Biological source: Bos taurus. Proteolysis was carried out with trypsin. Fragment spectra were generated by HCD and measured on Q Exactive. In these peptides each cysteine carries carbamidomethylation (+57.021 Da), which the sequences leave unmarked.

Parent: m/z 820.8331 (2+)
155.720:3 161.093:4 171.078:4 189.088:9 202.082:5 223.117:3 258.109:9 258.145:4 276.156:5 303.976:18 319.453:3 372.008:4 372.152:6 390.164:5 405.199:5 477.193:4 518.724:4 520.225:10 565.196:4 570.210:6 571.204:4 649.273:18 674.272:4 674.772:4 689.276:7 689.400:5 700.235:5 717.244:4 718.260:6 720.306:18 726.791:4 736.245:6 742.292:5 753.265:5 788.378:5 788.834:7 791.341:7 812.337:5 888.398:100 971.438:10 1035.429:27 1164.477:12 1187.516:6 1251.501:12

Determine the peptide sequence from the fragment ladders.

Precursor m/z 820.8331, charge 2+, neutral mass 1639.652 Da.

The y series goes from the C-terminus, and its starting value is water plus a proton (19.018):
y2 276.156: +257.138 = a gap that fits E + K, or R + T (order open)
y3 405.199: +129.043 = E
y4 520.225: +115.026 = D
y5 649.273: +129.048 = E
y6 720.306: +71.033 = A
y7 791.341: +71.035 = A
y8 888.398: +97.057 = P
y9 1035.429: +147.031 = M(+15.99)
y10 1164.477: +129.048 = E
y11 1251.501: +87.024 = S
Final y -> MH+: 389.16 = a gap of unknown composition

b series read N-terminus first; origin at a proton (1.007):
b2 189.088: +188.081 = a gap that fits G + M, or S + T (order open)
b4 390.164: +201.076 = a gap that fits N + S (order open)
b5 477.193: +87.029 = S
b7 753.265: +276.072 = a gap that fits E + M(+15.99) (order open)

Together the steps give [gap 188.081][gap 201.076]SEM(+15.99)PAAEDE[gap 257.138], with each open stretch written as its mass.

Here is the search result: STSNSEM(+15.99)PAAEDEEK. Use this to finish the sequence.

188.081: ST, 188.080 by calculation
201.076: SN, 201.075 by calculation
257.138: EK, 257.138 by calculation
Peptide mass: 1639.652 Da (calculated).

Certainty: 0.99
Fragment matches: 161.09 (a2+), 171.08 (b2-H2O+), 189.09 (b2+), 202.08 (SN internal), 258.11 (b3-H2O+), 258.15 (y2-H2O+), 276.16 (y2+), 372.15 (b4-H2O+), 390.16 (b4+), 405.20 (y3+), 477.19 (b5+), 520.23 (y4+), 649.27 (y5+), 674.27 (y12-H2O++), 674.77 (y12-NH3++), 689.28 (b7-CH4SO+), 720.31 (y6+), 726.79 (y13++), 736.25 (b7-NH3+), 753.27 (b7+), 788.83 (p-CH4SO++), 791.34 (y7+), 888.40 (y8+), 971.44 (y9-CH4SO+), 1035.43 (y9+), 1164.48 (y10+), 1251.50 (y11+)